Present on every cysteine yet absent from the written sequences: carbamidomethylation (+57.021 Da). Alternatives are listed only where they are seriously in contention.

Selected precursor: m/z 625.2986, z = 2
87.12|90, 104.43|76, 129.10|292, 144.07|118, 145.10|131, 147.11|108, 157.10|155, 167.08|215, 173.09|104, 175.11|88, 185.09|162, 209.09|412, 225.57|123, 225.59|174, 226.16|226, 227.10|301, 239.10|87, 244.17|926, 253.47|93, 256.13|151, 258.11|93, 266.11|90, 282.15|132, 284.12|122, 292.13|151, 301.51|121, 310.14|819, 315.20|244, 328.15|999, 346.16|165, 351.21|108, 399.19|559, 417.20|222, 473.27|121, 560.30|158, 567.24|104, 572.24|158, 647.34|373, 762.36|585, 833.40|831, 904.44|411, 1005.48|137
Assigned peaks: 147.11: y1, 244.17: y2, 315.20: y3, 473.27: y5, 560.30: y6, 647.34: y7, 762.36: y8, 833.40: y9, 904.44: y10, 1005.48: y11, 144.07: b1, 346.16: b3, 417.20: b4, 129.10: y1-H2O, 226.16: y2-H2O, 227.10: b2-H2O, 328.15: b3-H2O, 399.19: b4-H2O, 145.10: int TA-CO, 173.09: int TA, 258.11: int AAD
Peptide matches:
* [+42.0106]-TTTAADSSGTAPK	0.99
PTMs: acetylation on the N-terminus; Precursor mass error: -0.6 ppm; Intensity explained: 66%; Bonds covered: 11 of 12; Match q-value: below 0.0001; Neutral mass: 1248.583 Da

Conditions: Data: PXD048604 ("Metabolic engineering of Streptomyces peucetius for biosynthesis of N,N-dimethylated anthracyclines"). In terms of species, the sample is from Streptomyces peucetius subsp. caesius. Peptides were generated by digestion with trypsin. Spectra were recorded on Q Exactive HF using HCD fragmentation.